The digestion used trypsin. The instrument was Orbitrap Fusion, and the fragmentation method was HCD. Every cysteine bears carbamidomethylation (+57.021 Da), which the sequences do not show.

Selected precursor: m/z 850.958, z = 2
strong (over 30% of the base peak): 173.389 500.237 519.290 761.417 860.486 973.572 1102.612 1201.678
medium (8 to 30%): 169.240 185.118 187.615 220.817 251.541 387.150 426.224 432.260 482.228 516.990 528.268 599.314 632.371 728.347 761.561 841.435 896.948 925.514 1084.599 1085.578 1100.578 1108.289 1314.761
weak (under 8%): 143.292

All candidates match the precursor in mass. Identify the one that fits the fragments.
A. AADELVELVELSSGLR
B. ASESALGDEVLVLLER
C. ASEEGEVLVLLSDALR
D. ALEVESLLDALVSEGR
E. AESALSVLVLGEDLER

It is A, AADELVELVELSSGLR. b and y ions with a match: 14 for A, 0 for B, 0 for C, 0 for D and 0 for E.

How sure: 0.99
Ions assigned:
- 432.260: y4
- 519.290: y5
- 632.371: y6
- 761.417: y7
- 860.486: y8
- 973.572: y9
- 1102.612: y10
- 1201.678: y11
- 1314.761: y12
- 387.150: b4
- 500.237: b5
- 599.314: b6
- 728.347: b7
- 841.435: b8
- 1084.599: y10-H2O
- 1085.578: y10-NH3
- 482.228: b5-H2O